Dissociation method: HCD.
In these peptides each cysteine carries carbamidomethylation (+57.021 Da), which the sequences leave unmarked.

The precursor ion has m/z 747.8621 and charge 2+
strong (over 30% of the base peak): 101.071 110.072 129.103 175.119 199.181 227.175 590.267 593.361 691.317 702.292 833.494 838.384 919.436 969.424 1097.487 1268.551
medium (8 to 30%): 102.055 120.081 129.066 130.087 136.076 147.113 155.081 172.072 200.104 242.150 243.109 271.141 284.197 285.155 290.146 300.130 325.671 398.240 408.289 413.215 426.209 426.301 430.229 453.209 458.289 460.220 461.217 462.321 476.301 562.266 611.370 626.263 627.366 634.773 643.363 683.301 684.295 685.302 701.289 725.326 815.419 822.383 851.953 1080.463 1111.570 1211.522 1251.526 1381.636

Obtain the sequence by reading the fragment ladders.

The precursor is at m/z 747.8621, its charge is 2+, and its neutral mass is 1493.710 Da.

Take water plus a proton (19.018) as the start and read the y series from the C-terminus:
y1 175.119: +156.101 = R
y2 290.146: +115.027 = D
y3 453.209: +163.063 = Y
y4 590.267: +137.058 = H
y5 691.317: +101.050 = T
y6 838.384: +147.067 = F
y7 969.424: +131.040 = M
y8 1097.487: +128.063 = Q
y9 1211.522: +114.035 = N
y10 1268.551: +57.029 = G
y11 1381.636: +113.085 = L/I
Final y -> MH+: 113.08 = L/I

Here is the b series, read from the N-terminus and starting from a proton (1.007):
b2 227.175: +226.168 = perhaps L/I + L/I
b3 284.197: +57.022 = G
b4 398.240: +114.043 = N

Match = ILGNQMFTHYDR, mass (calc.) = 1493.709 Da. The steps do not tell L from I, so the letters chosen there are not shown by the ladders.

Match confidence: 99%
Explained peaks:
101.071,Q immonium
110.072,H immonium
120.081,F immonium
136.076,Y immonium
172.072,int. GN
175.119,y1
199.181,a2
227.175,b2
243.109,int. NQ
284.197,b3
285.155,int. LGN
290.146,y2
300.130,int. GNQ
398.240,b4
413.215,int. LGNQ
453.209,y3
590.267,y4
626.263,y10-NH3++
634.773,y10++
691.317,y5
838.384,y6
969.424,y7
1080.463,y8-NH3
1097.487,y8
1211.522,y9
1251.526,y10-NH3
1268.551,y10
1381.636,y11